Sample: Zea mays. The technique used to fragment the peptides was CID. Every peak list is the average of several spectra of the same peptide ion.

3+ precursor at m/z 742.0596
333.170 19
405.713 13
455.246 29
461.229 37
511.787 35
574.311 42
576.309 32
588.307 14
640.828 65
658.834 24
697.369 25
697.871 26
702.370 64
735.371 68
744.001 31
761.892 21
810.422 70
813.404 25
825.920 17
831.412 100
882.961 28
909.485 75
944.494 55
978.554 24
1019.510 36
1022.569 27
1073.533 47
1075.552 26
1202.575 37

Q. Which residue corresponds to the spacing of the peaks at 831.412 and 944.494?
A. For a gap of 113.082, the match is leucine or isoleucine (L/I), with residue mass 113.084.

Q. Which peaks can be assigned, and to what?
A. {"y7": 831.41, "b8": 909.49, "b7": 810.42, "b11++": 640.83, "y6": 702.37, "y8": 944.49, "y9": 1073.53, "y5": 574.31, "y10": 1202.58, "y4": 461.23, "b9++": 511.79, "b10++": 576.31, "b8++": 455.25, "b9": 1022.57, "b12++ 13C": 697.87, "b12++": 697.37, "y7-H2O": 813.40, "b13++": 761.89, "y3": 333.17, "b14++": 825.92, "b7++": 405.71}

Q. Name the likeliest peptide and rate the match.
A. LRPPMSQVLEELEQLQDAK
Estimated confidence: 99%

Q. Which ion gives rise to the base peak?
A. The identity of the m/z 831.412 peak is y7: the last 7 residues (EQLQDAK), charge 1+.

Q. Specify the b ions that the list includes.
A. b7, b8, b9, b10, b11, b12, b13 and b14.

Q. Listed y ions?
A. y3, y4, y5, y6, y7, y8, y9 and y10.

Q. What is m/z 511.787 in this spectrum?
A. The signal at m/z 511.787 is annotated b9++: the first 9 residues (LRPPMSQVL), charge 2+.